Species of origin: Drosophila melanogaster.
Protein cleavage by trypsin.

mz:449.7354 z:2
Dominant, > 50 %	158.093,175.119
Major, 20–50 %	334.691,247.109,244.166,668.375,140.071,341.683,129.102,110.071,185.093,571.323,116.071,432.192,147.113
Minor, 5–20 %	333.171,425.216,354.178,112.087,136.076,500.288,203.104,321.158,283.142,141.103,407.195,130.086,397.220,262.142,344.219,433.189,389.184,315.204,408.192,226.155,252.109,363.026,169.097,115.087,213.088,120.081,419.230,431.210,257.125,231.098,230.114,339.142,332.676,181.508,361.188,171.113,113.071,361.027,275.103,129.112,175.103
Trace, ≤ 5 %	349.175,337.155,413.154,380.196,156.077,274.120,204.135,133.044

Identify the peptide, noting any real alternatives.
ETPANAAPK
ID confidence: near certain

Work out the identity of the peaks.
y7 2+: 334.691
y2: 244.166
y7: 668.375
y1-H2O: 129.102
y6: 571.323
y1: 147.113
internal-PANAA: 425.216
internal-PANA: 354.178
y5: 500.288
a2: 203.104
internal-PAN: 283.142
y1-NH3: 130.086
y3: 315.204
y2-H2O: 226.155
b2-H2O: 213.088
internal-ANA: 257.125
b2: 231.098

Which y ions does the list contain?
y1, y2, y3, y5, y6 and y7.

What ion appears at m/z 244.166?
The annotation at m/z 244.166 is y2, which stands for the last 2 residues (PK), charge 1+.

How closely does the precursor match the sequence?
Theoretical m/z = 449.7351, thus error = +0.7 ppm.